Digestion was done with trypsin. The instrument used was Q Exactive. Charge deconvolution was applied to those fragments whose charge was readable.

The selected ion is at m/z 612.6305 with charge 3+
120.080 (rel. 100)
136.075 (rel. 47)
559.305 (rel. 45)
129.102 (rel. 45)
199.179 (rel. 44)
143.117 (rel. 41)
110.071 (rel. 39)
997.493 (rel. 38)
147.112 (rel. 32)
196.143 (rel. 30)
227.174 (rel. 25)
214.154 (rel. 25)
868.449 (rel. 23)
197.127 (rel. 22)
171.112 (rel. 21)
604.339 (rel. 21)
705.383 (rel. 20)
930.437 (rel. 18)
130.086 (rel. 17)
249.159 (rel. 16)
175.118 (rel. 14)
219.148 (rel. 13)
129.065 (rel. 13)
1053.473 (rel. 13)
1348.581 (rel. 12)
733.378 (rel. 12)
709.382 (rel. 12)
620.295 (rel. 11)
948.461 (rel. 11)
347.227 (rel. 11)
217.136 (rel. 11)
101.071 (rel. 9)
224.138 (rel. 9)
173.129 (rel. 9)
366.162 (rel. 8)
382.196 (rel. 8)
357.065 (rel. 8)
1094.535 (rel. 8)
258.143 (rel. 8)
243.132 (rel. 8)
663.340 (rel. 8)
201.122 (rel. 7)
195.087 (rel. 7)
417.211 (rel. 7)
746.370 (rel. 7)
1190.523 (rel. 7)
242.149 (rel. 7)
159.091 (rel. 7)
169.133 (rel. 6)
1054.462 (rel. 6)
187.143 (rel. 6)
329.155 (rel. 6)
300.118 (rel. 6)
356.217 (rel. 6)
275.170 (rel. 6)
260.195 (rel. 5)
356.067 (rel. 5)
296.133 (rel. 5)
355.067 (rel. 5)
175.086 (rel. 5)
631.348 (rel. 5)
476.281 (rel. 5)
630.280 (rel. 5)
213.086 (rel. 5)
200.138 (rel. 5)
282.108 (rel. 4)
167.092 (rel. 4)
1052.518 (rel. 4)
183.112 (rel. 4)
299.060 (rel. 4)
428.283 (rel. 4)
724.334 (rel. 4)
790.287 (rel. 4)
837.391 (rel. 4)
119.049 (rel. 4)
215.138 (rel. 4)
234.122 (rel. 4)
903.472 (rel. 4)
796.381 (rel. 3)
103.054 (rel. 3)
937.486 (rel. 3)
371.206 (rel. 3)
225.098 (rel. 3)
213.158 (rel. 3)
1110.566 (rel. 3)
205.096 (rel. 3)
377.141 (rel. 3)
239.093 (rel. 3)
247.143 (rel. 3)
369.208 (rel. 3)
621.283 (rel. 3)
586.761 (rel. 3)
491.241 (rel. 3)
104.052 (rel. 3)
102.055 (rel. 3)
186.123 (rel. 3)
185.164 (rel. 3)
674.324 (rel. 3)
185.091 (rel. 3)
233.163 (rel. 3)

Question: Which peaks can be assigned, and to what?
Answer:
a1 101.071
E immonium 102.055
H immonium 110.071
F immonium 120.080
y1-H2O 129.102
y1-NH3 130.086
Y immonium 136.075
y1 147.112
a2 214.154
b2-H2O 224.138
b2 242.149
internal VTG 258.143
y2 260.195
internal PDS-H2O 282.108
internal TGH 296.133
internal PDS 300.118
y6-NH3^2+ 329.155
y3 347.227
b3-H2O 371.206
b9-H2O^2+ 491.241
y5 559.305
y10-H2O^2+ 586.761
b11-H2O^2+ 630.280
y6 674.324
y13^2+ 724.334
y7 837.391
y9 1053.473
y10 1190.523
y12 1348.581

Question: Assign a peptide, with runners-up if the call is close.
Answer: QIFVTGHSEYDPDSLK
Match confidence: very high, 99%

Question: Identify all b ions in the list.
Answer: b2.

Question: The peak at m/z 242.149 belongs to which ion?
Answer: m/z 242.149, ion b2, the first 2 residues (QI), charge 1+.

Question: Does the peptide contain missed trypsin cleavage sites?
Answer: No site was missed.